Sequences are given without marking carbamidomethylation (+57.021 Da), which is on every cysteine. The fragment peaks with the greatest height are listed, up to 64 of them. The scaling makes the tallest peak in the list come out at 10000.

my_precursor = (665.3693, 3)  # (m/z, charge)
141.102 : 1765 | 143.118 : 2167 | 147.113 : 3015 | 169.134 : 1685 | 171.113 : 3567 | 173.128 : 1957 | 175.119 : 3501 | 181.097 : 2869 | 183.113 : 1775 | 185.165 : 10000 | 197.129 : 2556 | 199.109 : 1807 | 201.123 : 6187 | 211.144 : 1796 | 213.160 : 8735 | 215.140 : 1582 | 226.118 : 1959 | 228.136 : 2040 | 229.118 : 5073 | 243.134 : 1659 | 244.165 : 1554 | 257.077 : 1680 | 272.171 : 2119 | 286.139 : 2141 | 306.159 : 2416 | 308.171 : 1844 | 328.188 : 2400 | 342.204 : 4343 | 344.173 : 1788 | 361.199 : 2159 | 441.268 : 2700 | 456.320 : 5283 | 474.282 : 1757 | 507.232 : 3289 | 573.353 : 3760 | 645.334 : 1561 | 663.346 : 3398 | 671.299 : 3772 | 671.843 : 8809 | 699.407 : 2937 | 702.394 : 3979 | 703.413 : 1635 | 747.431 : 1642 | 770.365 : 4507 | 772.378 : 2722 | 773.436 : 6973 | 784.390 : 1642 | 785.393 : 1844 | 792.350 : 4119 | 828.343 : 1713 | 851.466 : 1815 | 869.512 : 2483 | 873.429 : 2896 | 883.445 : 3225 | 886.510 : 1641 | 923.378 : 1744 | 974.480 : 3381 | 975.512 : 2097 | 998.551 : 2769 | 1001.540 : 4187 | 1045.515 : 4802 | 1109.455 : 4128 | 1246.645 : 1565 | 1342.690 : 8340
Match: VPAGCWVLIEGIDQPIVK, probability 99%
Formula: C92H148N22O25S
Calculated monoisotopic mass: 1993.0707 Da
Precursor error: +7.7 ppm
Bonds covered: 9 of 17
Order not shown by the fragments: V1-P2, A3-W6, G11-I12, D13-Q14, P15-V17
Peak identities:
141.102 : 1765 <none> | 143.118 : 2167 <none> | 147.113 : 3015 <y1> | 169.134 : 1685 <a2> | 171.113 : 3567 <none> | 173.128 : 1957 <none> | 175.119 : 3501 <none> | 181.097 : 2869 <none> | 183.113 : 1775 <none> | 185.165 : 10000 <none> | 197.129 : 2556 <b2> | 199.109 : 1807 <none> | 201.123 : 6187 <none> | 211.144 : 1796 <none> | 213.160 : 8735 <none> | 215.140 : 1582 <none> | 226.118 : 1959 <none> | 228.136 : 2040 <none> | 229.118 : 5073 <none> | 243.134 : 1659 <none> | 244.165 : 1554 <none> | 257.077 : 1680 <none> | 272.171 : 2119 <none> | 286.139 : 2141 <none> | 306.159 : 2416 <none> | 308.171 : 1844 <none> | 328.188 : 2400 <none> | 342.204 : 4343 <none> | 344.173 : 1788 <none> | 361.199 : 2159 <none> | 441.268 : 2700 <none> | 456.320 : 5283 <y4> | 474.282 : 1757 <none> | 507.232 : 3289 <none> | 573.353 : 3760 <none> | 645.334 : 1561 <none> | 663.346 : 3398 <none> | 671.299 : 3772 <b6> | 671.843 : 8809 <none> | 699.407 : 2937 <y6> | 702.394 : 3979 <none> | 703.413 : 1635 <none> | 747.431 : 1642 <none> | 770.365 : 4507 <b7> | 772.378 : 2722 <none> | 773.436 : 6973 <none> | 784.390 : 1642 <none> | 785.393 : 1844 <none> | 792.350 : 4119 <none> | 828.343 : 1713 <none> | 851.466 : 1815 <none> | 869.512 : 2483 <y8> | 873.429 : 2896 <none> | 883.445 : 3225 <b8> | 886.510 : 1641 <none> | 923.378 : 1744 <none> | 974.480 : 3381 <none> | 975.512 : 2097 <none> | 998.551 : 2769 <y9> | 1001.540 : 4187 <none> | 1045.515 : 4802 <none> | 1109.455 : 4128 <none> | 1246.645 : 1565 <none> | 1342.690 : 8340 <none>
Apparently also in the isolation window: LVLDIVPTVATTHVTEMR (3+, m/z 665.70): y1 175.119, b2 213.160, y2 306.159, y6 772.378, y7 873.429, y8 974.480, y9 1045.515, y12 1342.690

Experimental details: The proteins underwent trypsin digestion. Fragmentation used: HCD.